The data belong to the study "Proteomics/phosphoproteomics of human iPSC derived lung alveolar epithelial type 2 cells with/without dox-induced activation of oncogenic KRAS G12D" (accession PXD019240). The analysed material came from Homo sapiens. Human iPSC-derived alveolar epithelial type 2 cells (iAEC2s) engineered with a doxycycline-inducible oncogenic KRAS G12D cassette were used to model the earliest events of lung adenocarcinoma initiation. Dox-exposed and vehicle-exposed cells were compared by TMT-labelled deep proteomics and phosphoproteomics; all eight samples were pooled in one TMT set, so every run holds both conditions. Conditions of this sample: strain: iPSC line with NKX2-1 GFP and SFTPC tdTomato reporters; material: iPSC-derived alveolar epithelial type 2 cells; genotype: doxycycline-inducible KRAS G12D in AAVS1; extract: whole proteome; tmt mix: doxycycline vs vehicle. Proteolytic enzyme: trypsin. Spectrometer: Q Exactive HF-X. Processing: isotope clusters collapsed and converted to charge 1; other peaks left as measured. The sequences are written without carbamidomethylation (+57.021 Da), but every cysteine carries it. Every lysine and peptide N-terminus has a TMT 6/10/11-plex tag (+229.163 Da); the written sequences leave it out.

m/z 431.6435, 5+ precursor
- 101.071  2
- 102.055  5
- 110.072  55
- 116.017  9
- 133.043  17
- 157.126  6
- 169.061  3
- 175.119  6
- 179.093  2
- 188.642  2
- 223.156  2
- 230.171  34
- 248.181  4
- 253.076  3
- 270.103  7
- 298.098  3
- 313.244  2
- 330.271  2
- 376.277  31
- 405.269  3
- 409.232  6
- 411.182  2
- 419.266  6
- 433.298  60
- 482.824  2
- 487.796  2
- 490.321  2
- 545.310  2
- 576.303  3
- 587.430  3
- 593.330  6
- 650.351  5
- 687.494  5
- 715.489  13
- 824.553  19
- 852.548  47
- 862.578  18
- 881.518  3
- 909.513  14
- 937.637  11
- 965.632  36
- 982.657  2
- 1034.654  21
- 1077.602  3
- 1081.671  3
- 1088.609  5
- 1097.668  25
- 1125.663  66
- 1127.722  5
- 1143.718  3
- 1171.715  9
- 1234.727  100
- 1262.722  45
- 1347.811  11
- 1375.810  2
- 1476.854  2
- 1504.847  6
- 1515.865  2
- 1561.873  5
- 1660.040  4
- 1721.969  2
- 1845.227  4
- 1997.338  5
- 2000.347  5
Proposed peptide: KQHICHIEGCGK
Confidence in the match: 0.99
Modifications: only the fixed ones
Molecular formula: C84[13C]12H159N24[15N]3O24S2
Precursor mass error: +0.2 ppm
Protein: Transcription factor Sp4 (SP4, Q02446)
Location: 645-656
Peak annotations:
immonium Q 101.07
immonium E 102.06
immonium H 110.07
immonium C(cam) 133.04
y1++ 188.64
tag ion 230.17
internal-CH-CO 270.10
internal-CH 298.10
y1 376.28
internal-HIC 411.18
y2 433.30
y3-NH3 576.30
b1 587.43
y3 593.33
y4 650.35
a2 687.49
b2 715.49
a3 824.55
b3 852.55
a4 937.64
b4 965.63
precursor++ 1077.60
a5 1097.67
b5 1125.66
a6 1234.73
b6 1262.72
a7 1347.81
b7 1375.81
a8 1476.85
b8 1504.85
b9 1561.87